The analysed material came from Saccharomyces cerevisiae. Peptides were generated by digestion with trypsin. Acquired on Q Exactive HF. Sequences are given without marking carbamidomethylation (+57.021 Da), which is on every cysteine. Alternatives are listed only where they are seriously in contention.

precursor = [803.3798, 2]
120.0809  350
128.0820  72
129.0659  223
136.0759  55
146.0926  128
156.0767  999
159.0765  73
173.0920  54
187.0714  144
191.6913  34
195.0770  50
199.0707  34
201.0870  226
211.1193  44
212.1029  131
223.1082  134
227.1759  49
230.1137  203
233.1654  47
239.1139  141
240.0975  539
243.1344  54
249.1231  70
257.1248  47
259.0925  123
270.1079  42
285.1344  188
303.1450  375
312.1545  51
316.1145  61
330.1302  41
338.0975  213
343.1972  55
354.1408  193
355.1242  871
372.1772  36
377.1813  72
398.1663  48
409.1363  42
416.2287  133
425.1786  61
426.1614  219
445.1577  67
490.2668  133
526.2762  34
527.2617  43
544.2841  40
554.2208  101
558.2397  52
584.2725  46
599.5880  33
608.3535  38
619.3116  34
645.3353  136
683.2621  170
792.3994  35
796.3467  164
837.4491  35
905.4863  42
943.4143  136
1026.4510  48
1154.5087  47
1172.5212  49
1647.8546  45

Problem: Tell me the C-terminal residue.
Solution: Histidine, i.e. H.

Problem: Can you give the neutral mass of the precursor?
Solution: 1604.745 Da, where the mass equals 2 times (m/z − 1.00728).

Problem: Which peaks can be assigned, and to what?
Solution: 156.08 [y1 +H]; 303.15 [y2 +F]; 416.23 [y3 +L]; 544.28 [y4 +Q]; 645.34 [y5 +T]; 792.40 [y6 +F]; 905.49 [y7 +L]; 257.12 [b2 +QQ]; 285.13 [y2-H2O]; 526.28 [y4-H2O]; 527.26 [y4-NH3]; 239.11 [b2-H2O]; 240.10 [b2-NH3]; 354.14 [b3-H2O]; 355.12 [b3-NH3]; 425.18 [b4-H2O]; 426.16 [b4-NH3]; 554.22 [b5-H2O]; 683.26 [b6-H2O]; 796.35 [b7-H2O]; 943.41 [b8-H2O]; 1172.52 [b10-H2O]; 159.08 [int. DA-CO]; 173.09 [int. AE-CO]; 187.07 [int. DA]; 201.09 [int. AE]; 212.10 [int. TQ-H2O]; 230.11 [int. TQ]; 243.13 [int. EL]; 249.12 [int. FT]; 259.09 [int. EE]; 316.11 [int. DAE]; 330.13 [int. AEE]; 343.20 [int. TQL]; 372.18 [int. EEL]; 377.18 [int. FTQ]; 445.16 [int. DAEE]; 490.27 [int. LFTQ]; 120.08 [Imm-F]

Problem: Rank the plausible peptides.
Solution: QQDAEELFTQLFH
Confidence in the match: secure, 99%

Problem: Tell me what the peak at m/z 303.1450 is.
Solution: The peak at m/z 303.1450 belongs to y2, i.e. the last 2 residues (FH), charge 1+.